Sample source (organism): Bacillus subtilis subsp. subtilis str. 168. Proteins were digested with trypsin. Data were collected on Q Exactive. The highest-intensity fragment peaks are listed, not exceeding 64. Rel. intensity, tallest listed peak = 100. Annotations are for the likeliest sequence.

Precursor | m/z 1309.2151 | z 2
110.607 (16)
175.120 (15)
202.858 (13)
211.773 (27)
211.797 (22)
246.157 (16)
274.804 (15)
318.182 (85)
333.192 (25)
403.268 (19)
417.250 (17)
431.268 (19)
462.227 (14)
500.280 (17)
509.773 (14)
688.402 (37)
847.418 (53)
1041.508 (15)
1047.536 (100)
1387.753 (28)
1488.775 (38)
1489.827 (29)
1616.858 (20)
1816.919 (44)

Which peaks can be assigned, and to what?
y(1) +R (175.120), y(2) +A (246.157), y(3) +S (333.192), y(4) +E (462.227), y(8) (847.418), y(10) +SL (1047.536), y(13) +NLL (1387.753), y(14) +T (1488.775), y(15) +Q (1616.858), y(17) +AE (1816.919), b(3) +IFG (318.182), b(4) +I (431.268), b(7) +VTG (688.402), a(4) (403.268), internal-FGIV (417.250)

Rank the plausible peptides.
IFGIVTGIAEQTNLLSLNASIESAR
Confidence: confident, 99%
Not ruled out: none

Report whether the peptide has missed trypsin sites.
Missed cleavages: none.

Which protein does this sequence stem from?
Heme-based aerotactic transducer HemAT (hemAT, O07621), residues 289 to 313.